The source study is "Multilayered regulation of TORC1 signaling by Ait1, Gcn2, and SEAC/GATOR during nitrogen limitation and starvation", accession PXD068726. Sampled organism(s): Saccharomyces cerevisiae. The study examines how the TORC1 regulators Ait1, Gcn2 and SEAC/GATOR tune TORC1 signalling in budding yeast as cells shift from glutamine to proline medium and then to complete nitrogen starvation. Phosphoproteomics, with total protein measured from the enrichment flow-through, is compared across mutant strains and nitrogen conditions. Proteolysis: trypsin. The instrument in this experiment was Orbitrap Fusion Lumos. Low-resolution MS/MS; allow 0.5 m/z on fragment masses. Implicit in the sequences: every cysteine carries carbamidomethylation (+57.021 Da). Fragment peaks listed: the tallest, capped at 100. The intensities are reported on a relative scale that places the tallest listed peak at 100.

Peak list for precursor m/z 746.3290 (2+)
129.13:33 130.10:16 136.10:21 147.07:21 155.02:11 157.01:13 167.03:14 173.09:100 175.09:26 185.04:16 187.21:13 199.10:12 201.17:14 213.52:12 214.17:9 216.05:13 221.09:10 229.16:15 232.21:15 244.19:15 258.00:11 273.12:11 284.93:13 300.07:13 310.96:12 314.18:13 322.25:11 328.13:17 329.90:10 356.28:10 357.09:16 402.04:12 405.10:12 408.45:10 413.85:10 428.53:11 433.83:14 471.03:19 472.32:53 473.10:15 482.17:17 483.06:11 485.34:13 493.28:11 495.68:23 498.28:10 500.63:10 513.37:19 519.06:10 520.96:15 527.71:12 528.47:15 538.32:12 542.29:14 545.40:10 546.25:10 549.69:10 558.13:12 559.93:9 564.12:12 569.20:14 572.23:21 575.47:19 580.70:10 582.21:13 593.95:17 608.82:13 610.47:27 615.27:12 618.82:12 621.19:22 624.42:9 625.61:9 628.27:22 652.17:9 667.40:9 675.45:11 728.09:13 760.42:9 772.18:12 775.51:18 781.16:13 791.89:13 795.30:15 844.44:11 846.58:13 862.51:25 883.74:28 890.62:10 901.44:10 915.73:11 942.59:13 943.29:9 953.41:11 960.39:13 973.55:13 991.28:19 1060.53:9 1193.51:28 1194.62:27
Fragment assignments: 175.09 y1, 405.10 y3, 201.17 b2, 772.18 b6, 1193.51 y10-H3PO4, 173.09 a2, 136.10 Imm-Y, 1194.62 y10-H3PO4 13C
Top candidate: EAT[Phospho]NLYTVDTER
ID confidence: moderate, 65%
Lower-ranked matches: EATNLYT[Phospho]VDTER (very weak, 25%)
From protein: Putative uncharacterized protein YJL119C (YJL119C, P47021)